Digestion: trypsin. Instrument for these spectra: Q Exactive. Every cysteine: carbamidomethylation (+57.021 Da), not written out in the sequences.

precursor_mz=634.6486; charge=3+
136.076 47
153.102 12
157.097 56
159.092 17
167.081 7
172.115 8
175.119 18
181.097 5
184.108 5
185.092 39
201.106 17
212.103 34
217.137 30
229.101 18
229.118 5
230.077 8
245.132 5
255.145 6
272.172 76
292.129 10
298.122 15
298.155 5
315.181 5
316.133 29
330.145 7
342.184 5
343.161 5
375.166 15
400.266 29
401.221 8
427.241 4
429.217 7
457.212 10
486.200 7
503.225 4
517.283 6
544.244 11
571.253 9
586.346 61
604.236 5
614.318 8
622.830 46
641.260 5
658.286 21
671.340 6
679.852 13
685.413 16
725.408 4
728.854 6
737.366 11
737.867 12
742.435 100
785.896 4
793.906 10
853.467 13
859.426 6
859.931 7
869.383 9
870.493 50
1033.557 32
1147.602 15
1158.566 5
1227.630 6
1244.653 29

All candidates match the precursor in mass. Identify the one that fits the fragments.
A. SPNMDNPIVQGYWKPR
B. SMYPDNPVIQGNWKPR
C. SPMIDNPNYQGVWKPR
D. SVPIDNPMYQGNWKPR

C
b and y ion matches: 9 for A, 4 for B, 22 for C and 4 for D.

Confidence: almost certain
Annotated peaks:
* 136.076 = imm(Y)
* 157.097 = a2
* 159.092 = imm(W)
* 167.081 = b2-H2O
* 175.119 = y1
* 184.108 = int(NP-CO)
* 185.092 = b2
* 201.106 = int(PM-CO)
* 212.103 = int(NP)
* 217.137 = int(MI-CO)
* 229.101 = int(PM)
* 229.118 = int(ID)
* 230.077 = int(DN)
* 245.132 = int(MI)
* 255.145 = y2-NH3
* 272.172 = y2
* 292.129 = int(YQ)
* 298.122 = b3-H2O
* 315.181 = int(WK)
* 316.133 = b3
* 342.184 = int(PMI)
* 343.161 = int(IDN)
* 375.166 = int(PNY)
* 400.266 = y3
* 401.221 = a4
* 427.241 = y7-NH3^2
* 429.217 = b4
* 457.212 = int(PMID)
* 503.225 = int(PNYQ)
* 517.283 = y8^2
* 544.244 = b5
* 571.253 = int(PMIDN)
* 586.346 = y4
* 614.318 = y10-NH3^2
* 622.830 = y10^2
* 641.260 = b6-NH3
* 658.286 = b6
* 671.340 = y11-NH3^2
* 679.852 = y11^2
* 685.413 = y5
* 725.408 = y6-NH3
* 728.854 = y12-NH3^2
* 737.366 = y12^2
* 737.867 = y12^2 isotope
* 742.435 = y6
* 793.906 = y13^2
* 853.467 = y7-NH3
* 859.426 = y14^2
* 859.931 = y14^2 isotope
* 869.383 = b8
* 870.493 = y7
* 1033.557 = y8
* 1147.602 = y9
* 1227.630 = y10-NH3
* 1244.653 = y10